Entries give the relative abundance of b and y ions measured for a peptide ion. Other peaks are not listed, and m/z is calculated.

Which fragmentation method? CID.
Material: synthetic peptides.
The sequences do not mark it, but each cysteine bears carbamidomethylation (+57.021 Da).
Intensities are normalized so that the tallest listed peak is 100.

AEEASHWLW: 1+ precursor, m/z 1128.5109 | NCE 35
625.26	13	b6
641.32	4	y4
728.35	3	y5
799.39	2	y6
811.34	68	b7
924.42	100	b8
928.43	3	y7

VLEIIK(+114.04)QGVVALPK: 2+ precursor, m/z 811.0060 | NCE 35
244.17	35	y2
342.20	22	b3
357.25	25	y3
428.29	35	y4
455.29	34	b4
469.79	12	b7(2+)
498.30	1	b8(2+)
527.36	48	y5
568.37	22	b5
583.87	15	y10(2+)
597.37	3	b10(2+)
626.42	18	y6
632.88	3	b11(2+)
640.41	48	y11(2+)
683.45	68	y7
689.43	1	b12(2+)
704.93	31	y12(2+)
737.95	2	b13(2+)
761.47	9	y13(2+)
938.57	22	b7
995.59	5	b8
1053.64	86	y9
1094.66	18	b9
1166.73	51	y10
1193.73	26	b10
1264.76	32	b11
1279.81	14	y11
1377.85	100	b12
1408.85	3	y12

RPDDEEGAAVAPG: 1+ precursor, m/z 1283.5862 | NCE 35
369.19	20	b3
484.22	87	b4
485.27	4	y6
613.26	22	b5
742.30	77	b6
799.32	12	b7
800.38	3	y9
870.36	17	b8
941.40	37	b9
1040.46	68	b10
1111.50	100	b11
1127.49	2	y12
1208.55	8	b12

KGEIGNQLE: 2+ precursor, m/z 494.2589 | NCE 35
148.06	17	y1
243.14	1	b5(2+)
261.14	15	y2
300.16	1	b6(2+)
315.17	5	b3
364.19	15	b7(2+)
389.20	5	y3
420.73	34	b8(2+)
428.25	14	b4
485.27	16	b5
560.27	9	y5
599.31	5	b6
673.35	6	y6
727.37	59	b7
840.46	100	b8

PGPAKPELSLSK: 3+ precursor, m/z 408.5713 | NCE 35
147.11	5	y1
155.08	16	b2
226.14	3	b5(2+)
234.14	3	y2
252.13	2	b3
274.18	2	y5(2+)
323.17	8	b4
338.70	1	y6(2+)
339.18	3	b7(2+)
347.23	2	y3
387.22	36	y7(2+)
395.73	5	b8(2+)
434.26	6	y4
439.24	3	b9(2+)
451.27	12	b5
486.79	6	y9(2+)
495.78	3	b10(2+)
535.32	100	y10(2+)
539.30	5	b11(2+)
547.34	7	y5
548.32	7	b6
563.83	85	y11(2+)
676.39	4	y6
677.36	1	b7
773.44	19	y7
877.48	1	b9
901.54	2	y8

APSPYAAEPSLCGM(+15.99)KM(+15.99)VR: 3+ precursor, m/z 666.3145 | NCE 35
256.13	7	b3
513.75	1	y8(2+)
516.25	2	b5
549.32	4	y4
557.26	1	y9(2+)
587.28	3	b6
605.79	31	y10(2+)
658.32	2	b7
670.31	2	y11(2+)
705.83	29	y12(2+)
741.35	41	y13(2+)
753.37	2	y6
787.36	3	b8
822.88	20	y14(2+)
862.38	1	b16(2+)
871.41	100	y15(2+)
884.41	3	b9
913.41	2	y7
914.92	76	y16(2+)
963.45	2	y17(2+)
1210.57	2	y10

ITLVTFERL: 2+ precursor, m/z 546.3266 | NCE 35
215.14	14	b2
288.20	6	y2
328.22	10	b3
382.72	2	y6(2+)
417.25	13	y3
427.29	27	b4
439.26	11	y7(2+)
480.78	58	b8(2+)
489.78	8	y8(2+)
528.34	23	b5
564.31	34	y4
665.36	100	y5
675.41	5	b6
764.43	42	y6
804.45	3	b7
877.51	56	y7
960.55	5	b8
978.56	7	y8

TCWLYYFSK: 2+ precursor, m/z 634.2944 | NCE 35
234.14	4	y2
262.09	22	b2
381.21	7	y3
448.16	13	b3
503.76	2	y7(2+)
544.28	18	y4
561.25	10	b4
583.77	7	y8(2+)
707.34	35	y5
724.31	5	b5
820.42	32	y6
887.38	4	b6
1006.50	100	y7
1034.44	3	b7
1121.48	1	b8